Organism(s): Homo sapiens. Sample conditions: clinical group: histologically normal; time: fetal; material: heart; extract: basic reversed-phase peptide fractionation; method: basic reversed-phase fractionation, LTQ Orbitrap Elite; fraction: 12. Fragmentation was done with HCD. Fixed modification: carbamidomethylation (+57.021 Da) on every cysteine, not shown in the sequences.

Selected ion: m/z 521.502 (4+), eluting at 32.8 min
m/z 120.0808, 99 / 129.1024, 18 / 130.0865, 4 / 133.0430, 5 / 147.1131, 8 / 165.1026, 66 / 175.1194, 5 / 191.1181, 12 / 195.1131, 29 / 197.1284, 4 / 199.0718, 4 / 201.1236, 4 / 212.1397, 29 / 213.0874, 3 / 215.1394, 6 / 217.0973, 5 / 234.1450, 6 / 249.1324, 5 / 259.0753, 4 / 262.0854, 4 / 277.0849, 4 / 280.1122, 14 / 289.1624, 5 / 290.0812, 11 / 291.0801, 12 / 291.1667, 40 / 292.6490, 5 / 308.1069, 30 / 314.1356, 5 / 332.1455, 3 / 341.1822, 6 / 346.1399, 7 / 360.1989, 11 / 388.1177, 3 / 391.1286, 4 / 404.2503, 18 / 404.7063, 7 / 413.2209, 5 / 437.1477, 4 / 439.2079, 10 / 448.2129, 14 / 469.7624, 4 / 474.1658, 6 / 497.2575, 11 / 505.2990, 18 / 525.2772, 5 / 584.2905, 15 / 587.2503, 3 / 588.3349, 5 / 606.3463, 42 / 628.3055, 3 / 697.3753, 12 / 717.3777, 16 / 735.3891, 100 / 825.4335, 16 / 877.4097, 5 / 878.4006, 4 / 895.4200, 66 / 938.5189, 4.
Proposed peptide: N[Deamidated]IANEVAAEKFCETTIGSK [45%]; alternatively NIAN[Deamidated]EVAAEKFCETTIGSK [35%]; alternatively NIANEVAAEKFCETTIGSK via the M+1 peak [5%]
Labelled peaks under the best match:
* 147.1131 = y1 +K
* 234.1450 = y2 +S
* 291.1667 = y3 +G
* 404.2503 = y4 +I
* 505.2990 = y5 +T
* 606.3463 = y6 +T
* 735.3891 = y7 +E
* 895.4200 = y8 +C
* 448.2129 = y8(2+)
* 129.1024 = y1-H2O
* 130.0865 = y1-NH3
* 588.3349 = y6-H2O
* 717.3777 = y7-H2O
* 877.4097 = y8-H2O
* 878.4006 = y8-NH3
* 439.2079 = y8-H2O(2+)
* 201.1236 = a2
* 197.1284 = int TI-H2O
* 215.1394 = int TI
* 262.0854 = int CE-CO
* 280.1122 = int FC-CO
* 290.0812 = int CE
* 308.1069 = int FC
* 314.1356 = int ETT-H2O
* 332.1455 = int ETT
* 391.1286 = int CET
* 437.1477 = int FCE
* 120.0808 = immonium F
* 133.0430 = immonium C(cam)